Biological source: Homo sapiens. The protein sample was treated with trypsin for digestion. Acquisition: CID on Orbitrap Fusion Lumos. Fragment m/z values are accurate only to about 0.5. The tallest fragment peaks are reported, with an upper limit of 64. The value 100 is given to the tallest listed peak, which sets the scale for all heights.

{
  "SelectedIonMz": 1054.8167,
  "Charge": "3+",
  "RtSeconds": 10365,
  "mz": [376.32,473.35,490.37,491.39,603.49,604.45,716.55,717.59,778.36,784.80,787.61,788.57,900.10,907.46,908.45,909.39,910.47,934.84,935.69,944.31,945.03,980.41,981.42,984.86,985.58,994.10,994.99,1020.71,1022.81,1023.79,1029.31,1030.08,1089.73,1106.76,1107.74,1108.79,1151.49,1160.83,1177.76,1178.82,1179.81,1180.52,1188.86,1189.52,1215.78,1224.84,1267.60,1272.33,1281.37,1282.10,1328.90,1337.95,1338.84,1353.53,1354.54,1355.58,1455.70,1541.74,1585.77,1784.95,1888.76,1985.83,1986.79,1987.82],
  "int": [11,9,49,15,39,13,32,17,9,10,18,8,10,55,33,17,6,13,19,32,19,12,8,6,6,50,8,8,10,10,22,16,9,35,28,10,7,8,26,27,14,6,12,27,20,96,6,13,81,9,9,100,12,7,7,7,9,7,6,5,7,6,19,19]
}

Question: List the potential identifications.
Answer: (tmt)-GSC(cam)EDEPM(ox)DSTMDDAVAGDFALINK(tmt) 0.95

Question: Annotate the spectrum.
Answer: 376.32 -> y1 | 473.35 -> y2-NH3 | 490.37 -> y2 | 491.39 -> y2 isotope | 603.49 -> y3 | 604.45 -> y3 isotope | 716.55 -> y4 | 717.59 -> y4 isotope | 778.36 -> b5 | 787.61 -> y5 | 788.57 -> y5 isotope | 907.46 -> b6 | 934.84 -> b15-H2O++ or y6 | 944.31 -> b15++ | 1029.31 -> b17++ | 1089.73 -> y8-NH3 | 1106.76 -> y8 | 1107.74 -> y8 isotope | 1151.49 -> b8 | 1160.83 -> y9-NH3 | 1177.76 -> y9 | 1188.86 -> b20++ | 1353.53 -> b10 | 1585.77 -> b12 | 1985.83 -> b16

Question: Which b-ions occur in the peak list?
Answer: b5, b6, b8, b10, b12, b15, b16, b17 and b20.